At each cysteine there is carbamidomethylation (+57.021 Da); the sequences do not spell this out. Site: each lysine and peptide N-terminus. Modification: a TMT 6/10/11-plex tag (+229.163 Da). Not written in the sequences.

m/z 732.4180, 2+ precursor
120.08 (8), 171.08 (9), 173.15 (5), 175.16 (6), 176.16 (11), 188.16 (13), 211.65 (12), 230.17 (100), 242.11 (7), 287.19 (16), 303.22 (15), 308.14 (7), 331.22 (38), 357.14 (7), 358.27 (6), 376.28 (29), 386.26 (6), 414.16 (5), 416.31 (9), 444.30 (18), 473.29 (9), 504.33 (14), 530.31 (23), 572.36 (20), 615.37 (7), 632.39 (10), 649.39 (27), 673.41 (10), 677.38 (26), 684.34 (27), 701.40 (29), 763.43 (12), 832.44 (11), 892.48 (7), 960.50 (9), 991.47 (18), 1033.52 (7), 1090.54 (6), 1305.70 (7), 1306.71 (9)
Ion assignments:
m/z 376.28: y1
m/z 504.33: y2
m/z 632.39: y3
m/z 763.43: y4
m/z 892.48: y5
m/z 331.22: b1
m/z 444.30: b2
m/z 572.36: b3
m/z 701.40: b4
m/z 832.44: b5
m/z 960.50: b6
m/z 358.27: y1-H2O
m/z 615.37: y3-NH3
m/z 303.22: a1
m/z 416.31: a2
m/z 673.41: a4
m/z 230.17: cleaved tag
First choice: TIQEMQQK, 99%
Modified residues: only the fixed ones
Intensity explained: 56%
Cleavages seen: 7 of 7
Protein match: Alpha-actinin-4 (Actn4, P57780)
Location: 325-332
Protein's organism: Mus musculus
Precursor neutral mass: 1462.821 Da
Order taken from the database: none

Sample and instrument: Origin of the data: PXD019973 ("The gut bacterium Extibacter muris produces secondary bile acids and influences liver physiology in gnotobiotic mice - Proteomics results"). The sample originates from Mus musculus. Sample conditions: material: liver. Proteins were proteolysed with trypsin. Instrument = Q Exactive HF.